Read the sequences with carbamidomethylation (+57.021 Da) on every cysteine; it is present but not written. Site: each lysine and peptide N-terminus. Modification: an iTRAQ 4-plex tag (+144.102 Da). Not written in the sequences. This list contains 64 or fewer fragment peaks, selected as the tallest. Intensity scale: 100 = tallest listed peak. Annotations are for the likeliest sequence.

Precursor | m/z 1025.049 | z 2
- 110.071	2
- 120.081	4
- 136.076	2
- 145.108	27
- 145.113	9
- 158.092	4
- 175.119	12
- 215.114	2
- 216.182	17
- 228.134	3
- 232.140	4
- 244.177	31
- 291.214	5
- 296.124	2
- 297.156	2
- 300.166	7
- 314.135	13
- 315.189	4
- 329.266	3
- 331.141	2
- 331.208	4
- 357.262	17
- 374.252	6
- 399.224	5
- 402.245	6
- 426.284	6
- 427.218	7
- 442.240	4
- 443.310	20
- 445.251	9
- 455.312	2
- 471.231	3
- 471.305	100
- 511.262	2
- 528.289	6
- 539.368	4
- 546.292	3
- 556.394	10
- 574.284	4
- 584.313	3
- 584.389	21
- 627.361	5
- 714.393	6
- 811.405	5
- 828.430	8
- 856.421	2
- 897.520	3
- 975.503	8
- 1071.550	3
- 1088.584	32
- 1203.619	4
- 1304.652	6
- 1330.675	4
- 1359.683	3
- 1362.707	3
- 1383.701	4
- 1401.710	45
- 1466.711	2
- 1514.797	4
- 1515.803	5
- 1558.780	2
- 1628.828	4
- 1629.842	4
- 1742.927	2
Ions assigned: 175.119 y1 +R, 232.140 y2 +G, 331.208 y3 +V, 445.251 y4 +N, 244.177 b1 +V, 357.262 b2 +L, 471.305 b3 +N, 584.389 b4 +L, 897.520 b7 +PTD, 158.092 y1-NH3, 215.114 y2-NH3, 528.289 y5-CH4SO, 627.361 y6-CH4SO, 714.393 y7-CH4SO, 828.430 y8-CH4SO, 975.503 y9-CH4SO, 1088.584 y10-CH4SO, 1203.619 y11-CH4SO, 1304.652 y12-CH4SO, 1401.710 y13-CH4SO, 1514.797 y14-CH4SO, 216.182 a1, 329.266 a2, 443.310 a3, 556.394 a4, 228.134 int(LN), 296.124 int(PTD-H2O), 314.135 int(PTD), 427.218 int(LPTD), 574.284 int(PTDLF), 120.081 immonium F, 145.108 tag ion, 1515.803 y14-CH4SO iso1
Interpretation: VLNLPTDLFNSVM[Oxidation]NVGR
Confidence: almost certain, 99%
Alternatives: none
Elemental formula: C87[13C]3H149N24[15N]O27S | Theoretical neutral mass: 2048.0846 Da | Share of listed intensity explained: 79% | Backbone bonds with an ion: 9 of 16 | Residues the ladder does not order: P5-D7, L8-M13

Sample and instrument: Sample species: Mus musculus. The sample: material: sperm; itraq mix: Cmtm4 knockout and wild type. Proteolytic enzyme: trypsin. Instrument | Q Exactive.